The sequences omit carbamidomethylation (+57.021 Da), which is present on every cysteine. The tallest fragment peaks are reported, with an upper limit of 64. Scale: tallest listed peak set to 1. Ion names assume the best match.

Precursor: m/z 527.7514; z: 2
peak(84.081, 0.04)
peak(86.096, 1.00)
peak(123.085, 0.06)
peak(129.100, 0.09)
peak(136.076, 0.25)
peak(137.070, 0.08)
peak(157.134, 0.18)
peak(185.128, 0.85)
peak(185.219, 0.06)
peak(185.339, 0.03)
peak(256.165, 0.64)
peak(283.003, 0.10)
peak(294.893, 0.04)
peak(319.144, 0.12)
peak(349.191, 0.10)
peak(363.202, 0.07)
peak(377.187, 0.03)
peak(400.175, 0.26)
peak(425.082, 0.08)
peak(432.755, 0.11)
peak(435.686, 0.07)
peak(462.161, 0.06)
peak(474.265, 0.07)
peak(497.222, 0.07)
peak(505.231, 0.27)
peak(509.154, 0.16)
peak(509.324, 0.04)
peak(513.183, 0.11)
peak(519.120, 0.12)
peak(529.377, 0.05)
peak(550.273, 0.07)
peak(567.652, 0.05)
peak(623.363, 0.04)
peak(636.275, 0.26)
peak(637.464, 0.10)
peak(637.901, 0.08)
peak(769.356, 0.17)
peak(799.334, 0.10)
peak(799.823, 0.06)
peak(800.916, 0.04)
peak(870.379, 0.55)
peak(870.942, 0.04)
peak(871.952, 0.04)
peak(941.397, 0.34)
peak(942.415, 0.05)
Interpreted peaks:
- y4, 505.23
- y5 +M, 636.28
- y6 +Y, 799.33
- y6^2, 400.18
- y7 +A, 870.38
- y7^2, 435.69
- y8 +A, 941.40
- b2 +IA, 185.13
- b3 +A, 256.17
- b5 +YM, 550.27
- a2, 157.13
- int MQSD, 462.16
- Imm-L/I, 86.10
- Imm-Y, 136.08
Matches:
#1 IAAYMQSDR (98%)
PTMs: none
Elemental formula: C44H71N13O15S
Calculated mass: 1053.4913 Da
Intensity explained: 68%
Bond coverage: 5 of 8
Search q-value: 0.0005
Residues the ladder does not order: Q6-R9

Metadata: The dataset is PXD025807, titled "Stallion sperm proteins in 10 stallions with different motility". The origin of the sample is Equus caballus. Split-sample study of stallion ejaculates: each ejaculate from 10 stallions was analysed as fresh spermatozoa and, from a second aliquot, as frozen-thawed spermatozoa. Label-free proteomics was used to find proteins that discriminate fresh from cryopreserved sperm and relate to motility. Protein digestion was performed with trypsin. Ions fragmented via CID.